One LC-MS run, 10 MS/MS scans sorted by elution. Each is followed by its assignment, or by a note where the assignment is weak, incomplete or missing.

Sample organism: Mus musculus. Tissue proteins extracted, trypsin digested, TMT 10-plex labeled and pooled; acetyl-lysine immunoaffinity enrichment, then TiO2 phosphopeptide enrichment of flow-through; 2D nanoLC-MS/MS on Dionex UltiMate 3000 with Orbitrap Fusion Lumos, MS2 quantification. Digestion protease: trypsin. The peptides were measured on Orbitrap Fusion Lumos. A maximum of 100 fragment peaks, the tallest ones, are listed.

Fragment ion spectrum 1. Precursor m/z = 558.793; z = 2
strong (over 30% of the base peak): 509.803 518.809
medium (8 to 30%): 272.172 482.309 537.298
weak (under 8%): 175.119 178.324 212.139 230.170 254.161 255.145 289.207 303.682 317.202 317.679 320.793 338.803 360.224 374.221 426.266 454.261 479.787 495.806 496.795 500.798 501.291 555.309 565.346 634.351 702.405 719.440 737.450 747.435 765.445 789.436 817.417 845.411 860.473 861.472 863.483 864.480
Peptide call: (+229.16)-SHT(+79.97)PIPR
Match confidence: highly likely
Formula: C43[13C]4H79N13[15N]O15P
Share of listed intensity explained: 71%
Bonds covered: 5 of 6
Neutral mass: 1115.571 Da
What each peak is:
175.119: y1
272.172: y2
482.309: y4
317.202: b1
454.261: b2
845.411: b5
254.161: y2-H2O
255.145: y2-NH3
565.346: y5-H3PO4
702.405: y6-H3PO4
537.298: b3-H3PO4
634.351: b4-H3PO4
317.679: b4-H3PO4²⁺
747.435: b5-H3PO4
374.221: b5-H3PO4²⁺
289.207: a1
426.266: a2
817.417: a5
509.803: precursor-H3PO4²⁺
230.170: whole tag

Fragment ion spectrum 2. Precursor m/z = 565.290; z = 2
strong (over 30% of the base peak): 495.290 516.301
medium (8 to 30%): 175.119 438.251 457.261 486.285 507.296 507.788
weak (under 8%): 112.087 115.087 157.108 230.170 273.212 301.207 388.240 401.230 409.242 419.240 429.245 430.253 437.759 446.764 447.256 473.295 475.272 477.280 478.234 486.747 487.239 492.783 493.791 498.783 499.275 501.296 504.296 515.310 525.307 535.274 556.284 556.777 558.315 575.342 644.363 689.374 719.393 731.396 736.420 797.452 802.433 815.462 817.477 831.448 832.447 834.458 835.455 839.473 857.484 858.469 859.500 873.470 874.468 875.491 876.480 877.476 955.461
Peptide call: (+229.16)-ASS(+79.97)PFRR
Match confidence: less likely
Neutral mass: 1128.565 Da
What each peak is:
175.119: y1
575.342: y4
301.207: b1
388.240: b2
955.461: b6
478.234: b6²⁺
157.108: y1-H2O
558.315: y4-NH3
644.363: y5-H3PO4
731.396: y6-H3PO4
457.261: b3-H3PO4
857.484: b6-H3PO4
429.245: b6-H3PO4²⁺
273.212: a1
516.301: precursor-H3PO4²⁺
556.284: precursor-H2O²⁺
556.777: precursor-NH3²⁺
401.230: internal PFR
112.087: R-NH3 immonium
230.170: whole tag

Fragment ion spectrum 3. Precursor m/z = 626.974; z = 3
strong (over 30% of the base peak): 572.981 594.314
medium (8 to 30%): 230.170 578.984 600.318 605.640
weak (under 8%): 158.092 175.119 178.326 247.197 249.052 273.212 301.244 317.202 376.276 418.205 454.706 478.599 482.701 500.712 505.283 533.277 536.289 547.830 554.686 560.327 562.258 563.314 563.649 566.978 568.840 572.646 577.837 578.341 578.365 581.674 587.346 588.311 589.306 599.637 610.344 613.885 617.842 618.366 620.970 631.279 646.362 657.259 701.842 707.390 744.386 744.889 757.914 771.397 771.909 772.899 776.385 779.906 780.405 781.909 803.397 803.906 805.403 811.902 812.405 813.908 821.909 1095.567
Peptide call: (+229.16)-SSEIM(+15.99)K(+229.16)S(+79.97)GSGGER
Match confidence: more likely than not
Neutral mass: 1877.900 Da
What each peak is:
175.119: y1
418.205: y4
562.258: y6
317.202: b1
533.277: b3
646.362: b4
158.092: y1-NH3
631.279: y7-H3PO4
610.344: b7-H3PO4²⁺
803.906: b12-H3PO4²⁺
505.283: a3
618.366: a4
594.314: precursor-H3PO4³⁺
605.640: precursor-CH4SO³⁺
620.970: precursor-H2O³⁺
230.170: whole tag

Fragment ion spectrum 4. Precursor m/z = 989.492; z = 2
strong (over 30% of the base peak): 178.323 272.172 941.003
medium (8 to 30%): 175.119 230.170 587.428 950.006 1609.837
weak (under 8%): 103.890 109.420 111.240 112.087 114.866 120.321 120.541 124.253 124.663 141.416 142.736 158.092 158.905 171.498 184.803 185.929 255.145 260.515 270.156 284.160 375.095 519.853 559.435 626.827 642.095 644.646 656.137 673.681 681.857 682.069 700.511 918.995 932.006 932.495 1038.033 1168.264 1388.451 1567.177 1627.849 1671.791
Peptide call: no confident match
Neutral mass: 1976.969 Da

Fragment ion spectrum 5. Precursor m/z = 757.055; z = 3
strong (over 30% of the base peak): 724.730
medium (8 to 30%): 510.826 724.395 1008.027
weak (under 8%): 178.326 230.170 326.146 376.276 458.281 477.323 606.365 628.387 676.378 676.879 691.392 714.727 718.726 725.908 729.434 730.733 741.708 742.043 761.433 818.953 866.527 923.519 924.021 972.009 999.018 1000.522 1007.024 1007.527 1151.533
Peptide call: no reliable match
Neutral mass: 2268.143 Da

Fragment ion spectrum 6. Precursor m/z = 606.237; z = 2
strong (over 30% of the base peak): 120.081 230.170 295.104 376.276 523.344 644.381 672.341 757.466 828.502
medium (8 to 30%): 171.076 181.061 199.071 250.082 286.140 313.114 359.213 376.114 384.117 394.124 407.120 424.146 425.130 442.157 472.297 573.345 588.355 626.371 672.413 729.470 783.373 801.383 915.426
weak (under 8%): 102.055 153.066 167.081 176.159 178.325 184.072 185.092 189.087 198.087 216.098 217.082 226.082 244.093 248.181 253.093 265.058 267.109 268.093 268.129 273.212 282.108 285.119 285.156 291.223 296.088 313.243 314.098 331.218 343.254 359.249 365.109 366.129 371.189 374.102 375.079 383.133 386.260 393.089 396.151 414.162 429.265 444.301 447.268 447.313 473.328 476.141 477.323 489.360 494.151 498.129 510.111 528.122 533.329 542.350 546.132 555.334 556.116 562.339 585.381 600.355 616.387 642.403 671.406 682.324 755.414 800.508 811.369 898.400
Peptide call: (+42.01)-SS(+79.97)NEC(+45.99)FK(+229.16)
Match confidence: about even
Competing matches: (+42.01)-S(+79.97)SNEC(+45.99)FK(+229.16) [about even]
Localization is not certain.
Neutral mass: 1210.459 Da
What each peak is, assuming the first:
376.276: y1
523.344: y2
672.341: y3
801.383: y4
915.426: y5
359.249: y1-NH3
783.373: y4-H2O
898.400: y5-NH3
199.071: b2-H3PO4
313.114: b3-H3PO4
442.157: b4-H3PO4
102.055: a1
375.079: internal NEC(+45.99)-H2O
393.089: internal NEC(+45.99)
120.081: F immonium
230.170: whole tag

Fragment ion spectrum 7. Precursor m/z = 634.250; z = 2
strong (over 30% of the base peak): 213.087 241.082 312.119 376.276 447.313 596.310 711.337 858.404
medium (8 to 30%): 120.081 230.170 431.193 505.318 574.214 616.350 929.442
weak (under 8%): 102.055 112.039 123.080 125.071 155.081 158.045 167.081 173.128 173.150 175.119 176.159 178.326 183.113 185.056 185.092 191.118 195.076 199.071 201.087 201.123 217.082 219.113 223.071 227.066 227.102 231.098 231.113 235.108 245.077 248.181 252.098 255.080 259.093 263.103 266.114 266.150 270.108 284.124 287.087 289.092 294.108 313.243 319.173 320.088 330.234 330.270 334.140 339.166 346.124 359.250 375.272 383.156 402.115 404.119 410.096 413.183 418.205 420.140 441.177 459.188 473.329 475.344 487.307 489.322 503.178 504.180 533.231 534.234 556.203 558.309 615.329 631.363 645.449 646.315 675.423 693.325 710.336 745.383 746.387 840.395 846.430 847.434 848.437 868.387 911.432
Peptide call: (+42.01)-S(+79.97)EAFDC(+45.99)AK(+229.16)
Match confidence: highly likely
Formula: C47[13C]4H80N10[15N]O20PS2
Share of listed intensity explained: 72%
Bonds covered: 6 of 7
Neutral mass: 1266.485 Da
What each peak is:
376.276: y1
447.313: y2
596.310: y3
711.337: y4
858.404: y5
929.442: y6
410.096: b3
359.250: y1-NH3
693.325: y4-H2O
840.395: y5-H2O
911.432: y6-H2O
241.082: b2-H3PO4
312.119: b3-H3PO4
459.188: b4-H3PO4
574.214: b5-H3PO4
191.118: internal AF-CO
201.087: internal EA
219.113: internal AF
235.108: internal FD-CO
263.103: internal FD
334.140: internal AFD
102.055: E immonium
120.081: F immonium
230.170: whole tag

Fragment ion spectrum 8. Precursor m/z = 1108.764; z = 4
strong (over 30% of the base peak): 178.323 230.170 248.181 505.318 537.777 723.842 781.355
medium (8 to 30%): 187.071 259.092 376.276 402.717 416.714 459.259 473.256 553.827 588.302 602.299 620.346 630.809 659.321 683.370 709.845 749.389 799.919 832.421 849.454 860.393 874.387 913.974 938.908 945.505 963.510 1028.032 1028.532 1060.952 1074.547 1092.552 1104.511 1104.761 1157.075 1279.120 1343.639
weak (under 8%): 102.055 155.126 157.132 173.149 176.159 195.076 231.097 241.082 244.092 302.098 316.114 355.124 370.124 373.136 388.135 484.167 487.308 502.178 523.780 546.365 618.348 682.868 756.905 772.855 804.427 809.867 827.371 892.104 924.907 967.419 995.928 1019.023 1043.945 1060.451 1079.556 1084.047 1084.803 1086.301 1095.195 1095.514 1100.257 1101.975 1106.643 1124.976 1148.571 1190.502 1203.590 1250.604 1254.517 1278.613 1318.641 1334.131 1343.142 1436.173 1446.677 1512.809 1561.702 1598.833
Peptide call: unknown
Neutral mass: 4431.027 Da

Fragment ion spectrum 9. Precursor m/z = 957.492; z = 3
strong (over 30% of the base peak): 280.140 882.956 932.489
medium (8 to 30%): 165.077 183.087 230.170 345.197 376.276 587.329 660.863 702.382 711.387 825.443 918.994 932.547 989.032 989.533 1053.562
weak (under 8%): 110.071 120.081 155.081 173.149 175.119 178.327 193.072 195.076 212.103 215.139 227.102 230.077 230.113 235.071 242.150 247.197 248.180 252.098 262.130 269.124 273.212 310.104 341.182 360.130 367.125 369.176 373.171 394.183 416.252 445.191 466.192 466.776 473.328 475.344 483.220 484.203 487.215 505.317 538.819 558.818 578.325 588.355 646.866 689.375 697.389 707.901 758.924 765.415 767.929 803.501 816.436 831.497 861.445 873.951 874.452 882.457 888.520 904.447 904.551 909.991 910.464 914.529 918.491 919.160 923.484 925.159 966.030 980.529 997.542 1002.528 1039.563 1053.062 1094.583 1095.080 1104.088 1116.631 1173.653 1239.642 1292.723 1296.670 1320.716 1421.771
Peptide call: unknown
Neutral mass: 2869.454 Da

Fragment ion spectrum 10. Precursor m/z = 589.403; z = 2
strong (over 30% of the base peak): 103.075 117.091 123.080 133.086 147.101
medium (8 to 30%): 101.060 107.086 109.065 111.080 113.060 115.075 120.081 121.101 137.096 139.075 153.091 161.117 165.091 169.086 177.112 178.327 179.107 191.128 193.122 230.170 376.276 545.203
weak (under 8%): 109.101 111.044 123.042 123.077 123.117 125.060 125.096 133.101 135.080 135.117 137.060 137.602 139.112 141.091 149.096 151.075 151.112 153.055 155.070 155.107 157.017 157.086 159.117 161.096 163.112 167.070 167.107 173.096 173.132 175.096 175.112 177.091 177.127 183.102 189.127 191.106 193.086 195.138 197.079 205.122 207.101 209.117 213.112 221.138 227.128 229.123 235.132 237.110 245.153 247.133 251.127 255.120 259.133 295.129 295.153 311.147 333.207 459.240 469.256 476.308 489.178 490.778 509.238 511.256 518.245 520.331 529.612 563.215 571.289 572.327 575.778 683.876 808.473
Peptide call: no reliable match
Neutral mass: 1176.791 Da